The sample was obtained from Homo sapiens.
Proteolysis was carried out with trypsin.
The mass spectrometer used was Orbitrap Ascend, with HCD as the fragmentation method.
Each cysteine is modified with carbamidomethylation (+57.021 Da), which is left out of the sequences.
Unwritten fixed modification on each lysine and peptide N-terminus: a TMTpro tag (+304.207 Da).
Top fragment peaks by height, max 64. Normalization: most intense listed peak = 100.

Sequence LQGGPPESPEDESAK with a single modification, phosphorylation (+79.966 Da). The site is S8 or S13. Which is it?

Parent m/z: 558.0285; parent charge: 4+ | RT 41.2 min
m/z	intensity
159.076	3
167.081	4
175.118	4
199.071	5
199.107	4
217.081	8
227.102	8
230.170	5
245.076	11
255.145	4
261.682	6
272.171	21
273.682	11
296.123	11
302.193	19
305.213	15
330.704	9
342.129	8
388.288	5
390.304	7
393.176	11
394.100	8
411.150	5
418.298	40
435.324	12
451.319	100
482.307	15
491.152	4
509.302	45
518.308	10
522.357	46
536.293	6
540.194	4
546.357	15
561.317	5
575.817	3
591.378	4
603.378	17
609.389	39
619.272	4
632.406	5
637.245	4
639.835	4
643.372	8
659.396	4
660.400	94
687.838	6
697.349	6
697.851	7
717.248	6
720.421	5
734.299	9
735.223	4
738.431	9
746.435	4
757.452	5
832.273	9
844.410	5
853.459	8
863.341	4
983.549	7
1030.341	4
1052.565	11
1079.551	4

It is on S8, making the peptide LQGGPPES[+79.9663]PEDESAK. The site that agrees with y3 at 609.389, y4 at 738.431 and y5 at 853.459 is S8 and not S13.

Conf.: 0.99
Explained peaks: 451.32 is y1, 660.40 is b4, 522.36 is y2, 418.30 is b1, 609.39 is y3, 603.38 is b3, 546.36 is b2, 305.21 is tag ion, 1052.57 is b8-H3PO4, 245.08 is internal ED, 738.43 is y4, 227.10 is internal PE, 217.08 is internal ES, 853.46 is y5, 394.10 is internal PES[+79.9663], 342.13 is internal PED, 643.37 is b4-NH3, 983.55 is b7, 390.30 is a1, 717.25 is internal PPES[+79.9663]PE, 261.68 is y2++, 687.84 is y10-H3PO4++, 757.45 is b5, 632.41 is a4, 720.42 is y4-H2O, 199.07 is internal ES-H2O, 1079.55 is y7, 199.11 is internal PE-CO, 491.15 is internal PPES[+79.9663], 735.22 is internal PES[+79.9663]PED, 591.38 is y3-H2O, 159.08 is internal SA